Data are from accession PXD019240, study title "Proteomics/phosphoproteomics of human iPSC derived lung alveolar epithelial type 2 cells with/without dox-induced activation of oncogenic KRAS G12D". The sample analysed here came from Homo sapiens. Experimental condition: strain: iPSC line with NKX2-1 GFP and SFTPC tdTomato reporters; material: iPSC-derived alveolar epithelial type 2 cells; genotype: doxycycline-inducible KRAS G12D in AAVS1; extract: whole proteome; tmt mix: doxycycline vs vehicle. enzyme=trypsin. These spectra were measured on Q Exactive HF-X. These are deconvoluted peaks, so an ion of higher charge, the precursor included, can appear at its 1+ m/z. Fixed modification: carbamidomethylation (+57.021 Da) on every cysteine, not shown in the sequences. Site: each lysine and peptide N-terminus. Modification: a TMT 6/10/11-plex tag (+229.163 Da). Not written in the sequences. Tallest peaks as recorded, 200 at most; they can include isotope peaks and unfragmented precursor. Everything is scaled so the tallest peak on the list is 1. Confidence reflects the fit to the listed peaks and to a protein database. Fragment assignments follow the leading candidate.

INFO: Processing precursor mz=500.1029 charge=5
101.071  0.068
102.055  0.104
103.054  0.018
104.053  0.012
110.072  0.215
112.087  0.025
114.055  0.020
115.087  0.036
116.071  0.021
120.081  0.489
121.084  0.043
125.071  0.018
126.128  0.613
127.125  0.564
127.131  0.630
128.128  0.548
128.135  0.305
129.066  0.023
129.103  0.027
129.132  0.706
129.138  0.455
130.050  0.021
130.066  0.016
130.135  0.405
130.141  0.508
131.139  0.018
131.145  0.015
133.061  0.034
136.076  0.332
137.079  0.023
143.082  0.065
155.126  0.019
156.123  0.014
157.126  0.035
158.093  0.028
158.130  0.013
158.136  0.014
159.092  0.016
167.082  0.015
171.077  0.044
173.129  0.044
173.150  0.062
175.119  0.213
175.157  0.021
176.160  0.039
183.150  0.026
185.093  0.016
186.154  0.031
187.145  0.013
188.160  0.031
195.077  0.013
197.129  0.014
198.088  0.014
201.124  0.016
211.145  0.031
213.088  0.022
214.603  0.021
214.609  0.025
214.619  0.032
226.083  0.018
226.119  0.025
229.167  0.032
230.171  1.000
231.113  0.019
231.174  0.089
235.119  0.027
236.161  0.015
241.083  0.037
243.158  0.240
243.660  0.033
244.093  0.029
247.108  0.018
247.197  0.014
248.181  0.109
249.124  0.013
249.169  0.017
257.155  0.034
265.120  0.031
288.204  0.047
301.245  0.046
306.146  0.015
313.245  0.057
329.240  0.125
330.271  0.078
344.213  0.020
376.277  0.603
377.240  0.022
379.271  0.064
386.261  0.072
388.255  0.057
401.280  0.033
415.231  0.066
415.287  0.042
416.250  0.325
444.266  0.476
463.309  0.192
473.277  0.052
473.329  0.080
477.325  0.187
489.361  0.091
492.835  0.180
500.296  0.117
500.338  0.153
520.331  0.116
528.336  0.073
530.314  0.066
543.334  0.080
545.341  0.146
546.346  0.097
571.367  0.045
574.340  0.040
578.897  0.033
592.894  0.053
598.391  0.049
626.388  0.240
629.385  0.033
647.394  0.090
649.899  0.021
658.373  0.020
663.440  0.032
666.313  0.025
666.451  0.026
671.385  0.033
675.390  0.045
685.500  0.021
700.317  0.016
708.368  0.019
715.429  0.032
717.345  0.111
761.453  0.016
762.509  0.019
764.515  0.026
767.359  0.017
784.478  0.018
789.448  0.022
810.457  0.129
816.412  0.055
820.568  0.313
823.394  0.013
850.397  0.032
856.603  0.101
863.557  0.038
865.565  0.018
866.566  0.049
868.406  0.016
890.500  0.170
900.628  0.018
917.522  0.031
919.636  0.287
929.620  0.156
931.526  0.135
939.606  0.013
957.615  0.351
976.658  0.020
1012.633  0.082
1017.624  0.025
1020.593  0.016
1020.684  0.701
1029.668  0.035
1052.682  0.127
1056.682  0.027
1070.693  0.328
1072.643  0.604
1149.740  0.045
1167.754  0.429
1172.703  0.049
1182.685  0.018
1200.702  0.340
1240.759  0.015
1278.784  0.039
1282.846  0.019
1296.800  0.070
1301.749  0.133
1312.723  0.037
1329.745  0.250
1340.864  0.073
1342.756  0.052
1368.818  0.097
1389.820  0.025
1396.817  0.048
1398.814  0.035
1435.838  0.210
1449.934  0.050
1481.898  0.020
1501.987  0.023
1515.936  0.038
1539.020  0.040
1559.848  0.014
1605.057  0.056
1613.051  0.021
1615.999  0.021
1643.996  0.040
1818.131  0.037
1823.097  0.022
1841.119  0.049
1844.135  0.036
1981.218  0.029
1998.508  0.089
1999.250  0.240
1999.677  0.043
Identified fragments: y1 (376.277); y2 (463.309); y3 (820.568); y4 (919.636); y5 (1020.684); y6 (1167.754); y7 (1296.800); b1 (329.240); b2 (444.266); b3 (543.334); b5 (957.615); b6 (1072.643); b7 (1200.702); b8 (1329.745); y6-H2O (1149.740); y7-H2O (1278.784); b5-H2O (939.606); b7-H2O (1182.685); b8-NH3 (1312.723); b10-H2O (1559.848); a1 (301.245); a5 (929.620); a7 (1172.703); a8 (1301.749); internal TV-CO (173.129); internal TV (201.124); internal FT-H2O (231.113); internal DQ (244.093); internal FT (249.124); internal GK (415.287); internal GKD (530.314); internal DVGK (629.385); internal GKDQ (658.373); Imm-Q (101.071); Imm-E (102.055); Imm-F (120.081); whole tag (230.171); reporter (126.128); reporter (127.125); reporter (127.131); reporter (128.128); reporter (128.135); reporter (129.132); reporter (129.138); reporter (130.135); reporter (130.141); reporter (131.139); reporter (131.145); Imm-F iso1 (121.084); whole tag iso1 (231.174)
Potential peptides:
#1 VDVGKDQEFTVKSK, probability 0.99
Error: +0.4 ppm; Share of listed intensity explained: 59%; From protein: Filamin-A (FLNA, P21333); Position in protein: 983-996; Taxon: Homo sapiens; Measured neutral mass: 2495.478 Da; Stretches of unproven order: G4-K5